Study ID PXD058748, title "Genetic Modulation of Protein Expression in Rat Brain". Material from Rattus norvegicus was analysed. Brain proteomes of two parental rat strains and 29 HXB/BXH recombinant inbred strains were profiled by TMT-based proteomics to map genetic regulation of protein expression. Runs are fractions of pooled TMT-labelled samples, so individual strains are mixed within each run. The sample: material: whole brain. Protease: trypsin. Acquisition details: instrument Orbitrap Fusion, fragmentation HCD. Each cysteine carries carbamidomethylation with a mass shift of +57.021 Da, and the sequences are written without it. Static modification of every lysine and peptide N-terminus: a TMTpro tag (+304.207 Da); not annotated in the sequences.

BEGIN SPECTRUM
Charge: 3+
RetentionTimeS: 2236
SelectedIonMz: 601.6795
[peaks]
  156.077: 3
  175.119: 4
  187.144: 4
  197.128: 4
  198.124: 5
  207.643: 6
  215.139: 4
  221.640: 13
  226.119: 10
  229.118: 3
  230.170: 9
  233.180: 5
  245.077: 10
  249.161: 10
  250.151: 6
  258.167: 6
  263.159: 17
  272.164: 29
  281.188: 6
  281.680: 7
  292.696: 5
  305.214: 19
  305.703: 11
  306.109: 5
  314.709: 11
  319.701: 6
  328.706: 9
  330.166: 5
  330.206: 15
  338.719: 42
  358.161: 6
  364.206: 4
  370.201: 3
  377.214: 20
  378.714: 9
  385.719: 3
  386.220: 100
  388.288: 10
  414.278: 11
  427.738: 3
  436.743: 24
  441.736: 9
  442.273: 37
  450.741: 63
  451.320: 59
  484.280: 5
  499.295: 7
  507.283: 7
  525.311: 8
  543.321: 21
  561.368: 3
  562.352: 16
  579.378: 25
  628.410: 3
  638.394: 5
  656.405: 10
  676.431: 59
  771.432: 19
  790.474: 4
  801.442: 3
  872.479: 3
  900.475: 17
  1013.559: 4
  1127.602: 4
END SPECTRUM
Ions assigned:
- y1, 451.320
- y2, 579.378
- y3, 676.431
- y3 2+, 338.719
- y4, 790.474
- b1, 442.273
- b1 2+, 221.640
- b2, 543.321
- b2 2+, 272.164
- b3, 656.405
- b3 2+, 328.706
- b4, 771.432
- b4 2+, 386.220
- b5, 900.475
- b5 2+, 450.741
- b6, 1013.559
- b6 2+, 507.283
- b7, 1127.602
- y2-H2O, 561.368
- y2-NH3, 562.352
- y2-NH3 2+, 281.680
- y3-NH3 2+, 330.206
- b2-H2O, 525.311
- b2-H2O 2+, 263.159
- b3-H2O, 638.394
- b3-H2O 2+, 319.701
- b4-H2O 2+, 377.214
- b5-H2O 2+, 441.736
- a1, 414.278
- a3, 628.410
- a5, 872.479
- int. TL-CO, 187.144
- int. TL-H2O, 197.128
- int. PQ-CO, 198.124
- int. TL, 215.139
- int. PQ, 226.119
- int. LD, 229.118
- int. DE, 245.077
- int. TLD, 330.166
- int. LDE, 358.161
- intact tag, 305.214
Top candidate: HTLDELNPQK
Assignment confidence: secure
Also possible: nothing close
Calculated mass: 1802.0183 Da
Error: -0.9 ppm
Matched intensity: 82%
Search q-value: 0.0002
Source protein: 5'-AMP-activated protein kinase catalytic subunit alpha-1 (Prkaa1, P54645)
Protein positions: 387-396
Residues the ladder does not order: none